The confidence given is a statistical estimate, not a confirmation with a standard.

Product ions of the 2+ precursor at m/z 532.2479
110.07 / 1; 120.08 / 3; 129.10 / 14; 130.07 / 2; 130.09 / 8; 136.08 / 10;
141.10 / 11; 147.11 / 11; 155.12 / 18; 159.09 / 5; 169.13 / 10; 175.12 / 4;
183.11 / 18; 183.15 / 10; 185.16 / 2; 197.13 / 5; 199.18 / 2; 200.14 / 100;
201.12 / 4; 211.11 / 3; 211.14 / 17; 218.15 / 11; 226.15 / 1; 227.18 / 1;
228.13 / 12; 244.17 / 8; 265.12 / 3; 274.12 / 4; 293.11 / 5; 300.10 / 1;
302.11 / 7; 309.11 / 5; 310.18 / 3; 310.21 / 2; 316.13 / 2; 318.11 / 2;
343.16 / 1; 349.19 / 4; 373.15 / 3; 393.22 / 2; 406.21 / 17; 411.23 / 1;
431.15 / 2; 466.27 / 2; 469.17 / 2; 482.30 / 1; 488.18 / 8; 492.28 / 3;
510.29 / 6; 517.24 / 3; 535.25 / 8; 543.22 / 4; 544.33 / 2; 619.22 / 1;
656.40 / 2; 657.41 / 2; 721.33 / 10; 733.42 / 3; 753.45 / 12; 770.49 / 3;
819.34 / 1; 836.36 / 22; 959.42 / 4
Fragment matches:
147.11  y1
218.15  y2
349.19  y3
406.21  y4
535.25  y5
721.33  y6
836.36  y7
228.13  b2
343.16  b3
129.10  y1-H2O
130.09  y1-NH3
201.12  y2-NH3
517.24  y5-H2O
211.11  b2-NH3
200.14  a2
274.12  DW-CO internal
300.10  EGM-H2O internal
302.11  DW internal
316.13  WE internal
318.11  EGM internal
373.15  WEG internal
431.15  DWE internal
488.18  DWEG internal
159.09  immonium W
Sequence: NIDWEGMAK 99%
Error: +0.8 ppm | Explained intensity: 57% | Bond coverage: 7 of 8 | Observed mass: 1062.481 Da | Order not fixed by the main ion series: N1-I2

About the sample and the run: Proteolytic enzyme: trypsin. The instrument in this experiment was Q Exactive.